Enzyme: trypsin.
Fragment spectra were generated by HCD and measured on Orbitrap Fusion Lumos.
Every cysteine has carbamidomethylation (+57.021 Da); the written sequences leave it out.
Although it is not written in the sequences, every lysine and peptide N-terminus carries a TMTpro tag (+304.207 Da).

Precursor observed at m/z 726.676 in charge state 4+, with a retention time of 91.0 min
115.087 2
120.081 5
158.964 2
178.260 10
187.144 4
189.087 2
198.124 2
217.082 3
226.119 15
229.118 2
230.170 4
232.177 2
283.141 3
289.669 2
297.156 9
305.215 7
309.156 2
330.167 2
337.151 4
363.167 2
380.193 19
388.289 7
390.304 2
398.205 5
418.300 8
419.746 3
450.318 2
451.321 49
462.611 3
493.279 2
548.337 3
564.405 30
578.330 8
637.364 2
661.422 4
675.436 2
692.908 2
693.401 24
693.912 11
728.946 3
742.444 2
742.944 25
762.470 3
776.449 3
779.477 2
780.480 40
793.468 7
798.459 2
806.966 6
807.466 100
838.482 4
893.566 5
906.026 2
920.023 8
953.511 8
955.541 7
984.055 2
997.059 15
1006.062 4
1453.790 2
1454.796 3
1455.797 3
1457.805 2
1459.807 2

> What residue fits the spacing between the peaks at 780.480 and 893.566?
It works out to 113.086, which fits leucine or isoleucine (L/I) (residue mass 113.084).

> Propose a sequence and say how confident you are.
LCFLDKVEPQATISEIK (99%)

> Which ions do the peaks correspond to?
- Imm-F, 120.081
- int SE-CO, 189.087
- int PQ-CO, 198.124
- int SE, 217.082
- int PQ, 226.119
- int LD, 229.118
- int PQA, 297.156
- tag ion, 305.215
- int ISE, 330.167
- a_1, 390.304
- int PQAT, 398.205
- b_1, 418.300
- y_1, 451.321
- int DK, 548.337
- y_2, 564.405
- b_2, 578.330
- y_9-NH3^2, 637.364
- int LDK, 661.422
- y_3-H2O, 675.436
- b_7^2, 742.944
- y_4-H2O, 762.470
- int DKVE, 776.449
- y_4, 780.480
- b_8-H2O^2, 798.459
- b_8^2, 807.466
- b_4, 838.482
- y_5, 893.566
- b_10^2, 920.023
- b_5, 953.511
- b_11^2, 955.541
- b_12-H2O^2, 997.059
- b_12^2, 1006.062

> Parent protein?
Very-long-chain enoyl-CoA reductase (Tecr, Q9CY27), residues 17 to 33.

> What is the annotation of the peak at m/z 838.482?
For m/z 838.482, the assignment is b_4: the first 4 residues (LCFL), charge 1+.

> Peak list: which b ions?
b1, b2, b4, b5, b7, b8, b10, b11 and b12.